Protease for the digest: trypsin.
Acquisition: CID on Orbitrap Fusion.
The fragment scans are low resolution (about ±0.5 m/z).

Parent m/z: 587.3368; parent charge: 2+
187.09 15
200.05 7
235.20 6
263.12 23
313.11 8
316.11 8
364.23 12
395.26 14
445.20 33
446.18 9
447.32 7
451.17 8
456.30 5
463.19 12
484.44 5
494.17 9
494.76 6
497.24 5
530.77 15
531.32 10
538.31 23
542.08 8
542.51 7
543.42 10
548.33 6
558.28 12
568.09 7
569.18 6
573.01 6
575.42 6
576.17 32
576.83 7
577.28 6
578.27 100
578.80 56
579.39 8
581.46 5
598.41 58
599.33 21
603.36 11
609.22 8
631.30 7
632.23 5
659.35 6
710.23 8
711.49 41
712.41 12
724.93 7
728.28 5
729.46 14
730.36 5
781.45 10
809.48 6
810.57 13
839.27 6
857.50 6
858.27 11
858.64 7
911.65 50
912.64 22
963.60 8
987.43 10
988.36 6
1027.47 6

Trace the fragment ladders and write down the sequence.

At charge 2+, a precursor m/z of 587.3368 gives a neutral mass of 1172.659 Da.

y series (read from the C-terminus; start 19.018, water plus a proton):
y? 598.41: +579.39 = an unread stretch
y? 711.49: +113.08 = L/I
y? 810.57: +99.08 = V
y? 911.65: +101.08 = T
Beyond the last y ion, up to the whole peptide (MH+): 262.02 = possibly D + F, or D + M(+15.99), or M + M, or V + Y (order not shown)

The b ions, taken from the N-terminus, build up from a proton (1.007):
b2 263.12: +262.11 = possibly D + F, or D + M(+15.99), or M + M, or V + Y (order not shown)
b3 364.23: +101.11 = T
b4 463.19: +98.96 = V
b5 576.17: +112.98 = L/I
b? 1027.47: +451.30 = an unread stretch
Subtract the last b ion from the whole peptide (MH+, less water): 128.19 = K/Q

Result: (262.11 Da)TVL(451.30 Da)(K/Q), incomplete where a mass is shown. Mass does not tell L from I, so L stands for either.

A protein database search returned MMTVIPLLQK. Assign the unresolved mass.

262.11 Da is MM, whose residues add up to 262.081.
451.30 Da is PLLQ, whose residues add up to 451.279.
Total: 1172.666 Da calculated, 1172.659 Da from the precursor.

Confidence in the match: firm
Ion assignments:
m/z 598.41: y5
m/z 711.49: y6 +I
m/z 810.57: y7 +V
m/z 911.65: y8 +T
m/z 456.30: y8²⁺
m/z 263.12: b2 +MM
m/z 364.23: b3 +T
m/z 463.19: b4 +V
m/z 576.17: b5 +I
m/z 1027.47: b9
m/z 581.46: y5-NH3
m/z 445.20: b4-H2O
m/z 558.28: b5-H2O
m/z 235.20: a2
m/z 548.33: a5
m/z 578.27: precursor-H2O²⁺
m/z 446.18: b4-H2O M+1
m/z 599.33: y5 M+1
m/z 712.41: y6 M+1
m/z 912.64: y8 M+1